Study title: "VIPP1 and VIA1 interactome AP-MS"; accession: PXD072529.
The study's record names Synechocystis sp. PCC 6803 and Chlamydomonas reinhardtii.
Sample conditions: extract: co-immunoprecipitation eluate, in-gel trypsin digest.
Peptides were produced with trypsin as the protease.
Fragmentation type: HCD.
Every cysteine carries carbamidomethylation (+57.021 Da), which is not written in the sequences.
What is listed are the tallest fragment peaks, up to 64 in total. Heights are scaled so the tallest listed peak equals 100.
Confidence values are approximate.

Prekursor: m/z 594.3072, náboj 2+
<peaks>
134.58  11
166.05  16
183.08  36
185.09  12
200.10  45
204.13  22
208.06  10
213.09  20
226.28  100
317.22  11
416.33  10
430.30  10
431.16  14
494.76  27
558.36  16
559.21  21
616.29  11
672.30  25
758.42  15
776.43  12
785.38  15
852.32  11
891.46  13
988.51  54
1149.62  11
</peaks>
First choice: AQPDW[Dioxidation]QILGK (90%)
Theoretical neutral mass: 1186.5982 Da | Precursor error: +1.4 ppm | Explained intensity: 64% | Bonds covered: 7 of 9 | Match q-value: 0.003 | Measured neutral mass: 1186.600 Da | Order taken from the database: A1-Q2, G9-K10
Assignments: 183.08: b2-NH3 | 185.09: int. PD-CO | 200.10: b2 | 204.13: y2 | 213.09: int. PD | 317.22: y3 | 430.30: y4 | 431.16: int. PDW[Dioxidation] | 494.76: y8^2+ | 558.36: y5 | 559.21: int. QPDW[Dioxidation] | 672.30: int. PDW[Dioxidation]QI | 776.43: y6 | 785.38: int. PDW[Dioxidation]QIL | 891.46: y7 | 988.51: y8